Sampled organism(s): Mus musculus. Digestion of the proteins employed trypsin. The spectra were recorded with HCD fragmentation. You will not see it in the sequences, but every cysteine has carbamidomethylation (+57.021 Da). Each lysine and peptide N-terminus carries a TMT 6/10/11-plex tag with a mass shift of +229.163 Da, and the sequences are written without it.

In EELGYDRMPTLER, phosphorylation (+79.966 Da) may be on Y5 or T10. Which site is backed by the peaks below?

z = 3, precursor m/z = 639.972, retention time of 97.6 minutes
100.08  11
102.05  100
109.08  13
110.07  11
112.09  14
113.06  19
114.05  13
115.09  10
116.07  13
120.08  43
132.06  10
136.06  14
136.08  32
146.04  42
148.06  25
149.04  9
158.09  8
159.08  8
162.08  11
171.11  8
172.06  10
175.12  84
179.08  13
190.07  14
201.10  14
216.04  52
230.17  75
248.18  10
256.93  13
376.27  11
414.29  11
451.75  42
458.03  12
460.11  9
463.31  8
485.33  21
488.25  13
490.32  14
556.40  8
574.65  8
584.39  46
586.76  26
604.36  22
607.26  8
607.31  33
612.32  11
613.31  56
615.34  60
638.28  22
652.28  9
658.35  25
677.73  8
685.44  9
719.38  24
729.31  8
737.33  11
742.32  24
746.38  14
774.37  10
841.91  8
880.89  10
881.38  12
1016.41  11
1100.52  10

The peptide is EELGY(+79.97)DRMPTLER; the site is Y5. Compatible with y7²⁺ at 451.75, b7²⁺ at 586.76 and y5 at 615.34: Y5. Not compatible: T10.

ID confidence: 0.90
Labelled peaks:
- 175.12: y1
- 615.34: y5
- 746.38: y6
- 451.75: y7²⁺
- 488.25: b2
- 658.35: b4
- 1016.41: b6
- 586.76: b7²⁺
- 652.28: b8²⁺
- 158.09: y1-NH3
- 742.32: b10-H2O²⁺
- 607.31: prec-H3PO4³⁺
- 102.05: immonium E
- 112.09: immonium R-NH3
- 136.08: immonium Y
- 216.04: immonium Y(ph)
- 230.17: whole tag